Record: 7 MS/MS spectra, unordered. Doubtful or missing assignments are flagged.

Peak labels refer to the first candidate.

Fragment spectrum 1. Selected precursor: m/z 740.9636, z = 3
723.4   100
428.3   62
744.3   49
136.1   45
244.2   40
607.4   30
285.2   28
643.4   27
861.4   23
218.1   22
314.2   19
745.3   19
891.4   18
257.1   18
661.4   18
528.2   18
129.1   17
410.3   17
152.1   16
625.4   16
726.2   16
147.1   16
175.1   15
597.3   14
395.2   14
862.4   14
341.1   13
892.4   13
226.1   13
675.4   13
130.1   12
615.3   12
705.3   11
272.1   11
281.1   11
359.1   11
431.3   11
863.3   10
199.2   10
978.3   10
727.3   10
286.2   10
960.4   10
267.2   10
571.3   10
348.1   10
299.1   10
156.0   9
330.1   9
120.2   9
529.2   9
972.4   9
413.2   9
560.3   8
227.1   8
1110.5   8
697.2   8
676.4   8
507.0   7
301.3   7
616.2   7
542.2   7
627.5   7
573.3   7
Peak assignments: y1 at 147.1 | y2 at 218.1 | y4 at 431.3 | y5 at 560.3 | y6 at 675.4 | y8 at 861.4 | b2 at 285.2 | b3 at 413.2 | b4 at 528.2 | b5 at 615.3 | b6 at 744.3 | b7 at 891.4 | b8 at 978.3 | y1-H2O at 129.1 | y5-H2O at 542.2 | y9-NH3 at 972.4 | y11-H3PO4(2+) at 573.3 | b2-H2O at 267.2 | b3-H2O at 395.2 | b5-H2O at 597.3 | b6-H2O at 726.2 | a2 at 257.1 | imm. F at 120.2 | b6+i at 745.3 | y8+i at 862.4 | b7+i at 892.4
Likeliest peptide: HFQDSEFSSS[+79.9663]QGEDENVAK (0.60); else HFQDSEFSS[+79.9663]SQGEDENVAK (0.35); else HFQDSEFS[+79.9663]SSQGEDENVAK (0.05)

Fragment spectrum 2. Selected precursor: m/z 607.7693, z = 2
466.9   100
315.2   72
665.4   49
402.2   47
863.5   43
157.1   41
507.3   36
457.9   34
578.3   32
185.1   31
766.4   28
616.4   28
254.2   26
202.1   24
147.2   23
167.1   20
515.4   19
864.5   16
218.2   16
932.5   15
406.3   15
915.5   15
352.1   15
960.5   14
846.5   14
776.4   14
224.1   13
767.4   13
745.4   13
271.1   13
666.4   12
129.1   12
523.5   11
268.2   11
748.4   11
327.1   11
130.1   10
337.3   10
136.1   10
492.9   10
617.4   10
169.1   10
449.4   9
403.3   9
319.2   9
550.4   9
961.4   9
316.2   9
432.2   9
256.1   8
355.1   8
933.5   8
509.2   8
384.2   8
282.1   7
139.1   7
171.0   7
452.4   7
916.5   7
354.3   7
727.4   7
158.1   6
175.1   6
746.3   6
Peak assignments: y1 at 147.2 | y2 at 218.2 | y3 at 315.2 | y4 at 402.2 | y5 at 515.4 | y6 at 616.4 | y7 at 745.4 | y8 at 846.5 | b2 at 282.1 | y1-H2O at 129.1 | y4-H2O at 384.2 | y7-H2O at 727.4 | y9-H2O at 915.5 | b3-H3PO4 at 271.1 | b3-NH3 at 352.1 | a2 at 254.2 | y4+i at 403.3 | y6+i at 617.4 | y7+i at 746.3
Likeliest peptide: S[+79.9663]NSTETLSPAK (0.55); else SNS[+79.9663]TETLSPAK (0.40); else SNST[+79.9663]ETLSPAK (0.05)

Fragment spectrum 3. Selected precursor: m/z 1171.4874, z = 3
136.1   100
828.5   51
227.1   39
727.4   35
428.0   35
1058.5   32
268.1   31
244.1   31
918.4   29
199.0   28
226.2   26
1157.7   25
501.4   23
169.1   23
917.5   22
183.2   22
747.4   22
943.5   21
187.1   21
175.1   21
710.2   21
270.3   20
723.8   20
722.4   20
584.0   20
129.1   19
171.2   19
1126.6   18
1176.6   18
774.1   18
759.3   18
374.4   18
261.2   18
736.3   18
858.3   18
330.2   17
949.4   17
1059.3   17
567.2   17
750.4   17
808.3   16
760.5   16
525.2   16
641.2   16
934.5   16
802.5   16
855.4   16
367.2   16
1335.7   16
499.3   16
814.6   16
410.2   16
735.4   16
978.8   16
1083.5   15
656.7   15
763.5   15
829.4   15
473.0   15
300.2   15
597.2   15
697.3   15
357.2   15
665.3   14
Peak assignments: nothing assigned
Likeliest peptide: no confident match

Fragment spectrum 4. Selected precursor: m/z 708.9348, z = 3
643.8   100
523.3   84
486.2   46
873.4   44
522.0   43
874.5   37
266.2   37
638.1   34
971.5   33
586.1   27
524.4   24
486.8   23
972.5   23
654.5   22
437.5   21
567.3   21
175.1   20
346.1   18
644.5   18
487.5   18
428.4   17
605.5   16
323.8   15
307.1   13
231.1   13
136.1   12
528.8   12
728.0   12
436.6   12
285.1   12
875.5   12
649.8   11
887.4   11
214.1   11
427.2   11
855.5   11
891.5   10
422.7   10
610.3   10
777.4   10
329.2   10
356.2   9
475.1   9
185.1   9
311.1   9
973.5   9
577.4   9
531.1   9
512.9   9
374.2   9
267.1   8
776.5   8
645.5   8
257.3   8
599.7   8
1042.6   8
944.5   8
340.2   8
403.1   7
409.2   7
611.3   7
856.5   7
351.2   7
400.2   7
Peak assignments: nothing assigned
Likeliest peptide: no peptide assigned

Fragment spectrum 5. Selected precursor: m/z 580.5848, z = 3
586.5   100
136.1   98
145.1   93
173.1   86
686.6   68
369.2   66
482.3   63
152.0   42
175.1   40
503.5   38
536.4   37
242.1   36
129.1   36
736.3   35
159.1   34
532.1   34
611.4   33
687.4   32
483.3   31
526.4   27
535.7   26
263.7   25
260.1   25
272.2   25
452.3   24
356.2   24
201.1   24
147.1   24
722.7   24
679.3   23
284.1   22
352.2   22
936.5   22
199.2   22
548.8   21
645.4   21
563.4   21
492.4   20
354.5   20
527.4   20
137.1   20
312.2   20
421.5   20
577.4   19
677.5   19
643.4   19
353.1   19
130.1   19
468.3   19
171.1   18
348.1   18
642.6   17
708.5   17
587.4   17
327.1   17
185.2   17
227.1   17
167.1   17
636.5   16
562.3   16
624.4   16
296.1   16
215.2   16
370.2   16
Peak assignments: nothing assigned
Likeliest peptide: none found

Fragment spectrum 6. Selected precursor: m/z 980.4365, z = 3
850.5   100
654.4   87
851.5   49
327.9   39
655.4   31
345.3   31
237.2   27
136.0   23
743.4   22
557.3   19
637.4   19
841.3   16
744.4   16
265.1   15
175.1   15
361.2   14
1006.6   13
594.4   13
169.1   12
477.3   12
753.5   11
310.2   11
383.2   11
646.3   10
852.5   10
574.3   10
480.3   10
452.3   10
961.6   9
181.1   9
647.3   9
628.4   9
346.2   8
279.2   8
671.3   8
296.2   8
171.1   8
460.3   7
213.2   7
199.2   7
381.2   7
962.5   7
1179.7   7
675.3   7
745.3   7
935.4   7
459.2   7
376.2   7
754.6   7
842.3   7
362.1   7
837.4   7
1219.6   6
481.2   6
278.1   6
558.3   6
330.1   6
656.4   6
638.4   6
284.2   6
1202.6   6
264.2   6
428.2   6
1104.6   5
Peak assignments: nothing assigned
Likeliest peptide: no confident match

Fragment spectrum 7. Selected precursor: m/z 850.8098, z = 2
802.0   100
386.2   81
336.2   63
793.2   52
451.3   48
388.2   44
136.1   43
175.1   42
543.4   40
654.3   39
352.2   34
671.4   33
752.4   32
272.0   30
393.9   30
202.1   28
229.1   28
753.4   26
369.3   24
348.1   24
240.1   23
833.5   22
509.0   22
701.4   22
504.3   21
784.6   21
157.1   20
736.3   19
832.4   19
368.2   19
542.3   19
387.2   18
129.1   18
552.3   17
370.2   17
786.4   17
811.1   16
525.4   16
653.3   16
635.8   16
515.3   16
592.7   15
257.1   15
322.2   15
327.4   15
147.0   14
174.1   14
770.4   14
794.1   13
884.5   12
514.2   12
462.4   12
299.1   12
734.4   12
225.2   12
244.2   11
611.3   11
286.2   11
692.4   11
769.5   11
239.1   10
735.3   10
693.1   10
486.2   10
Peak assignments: y1 at 175.1 | y3 at 386.2 | y4 at 542.3 | y5 at 671.4 | y6 at 786.4 | y7(2+) at 451.3 | y8(2+) at 509.0 | b2 at 202.1 | y1-H2O at 157.1 | y3-H2O at 368.2 | y5-H2O at 653.3 | y9-H3PO4(2+) at 543.4 | b3-NH3 at 299.1 | a2 at 174.1 | parent-H3PO4(2+) at 802.0 | y3+i at 387.2
Likeliest peptide: NSNSDS[+79.9663]DDDERPNR (0.90); else NSNS[+79.9663]DSDDDERPNR (0.10)
Theoretical neutral mass: 1699.6071 Da
Mass error: -1.2 ppm

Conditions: The sample analysed here came from Mus musculus. Measurements were performed with Orbitrap Fusion Lumos as the instrument. Low-resolution MS/MS; allow 0.5 m/z on fragment masses.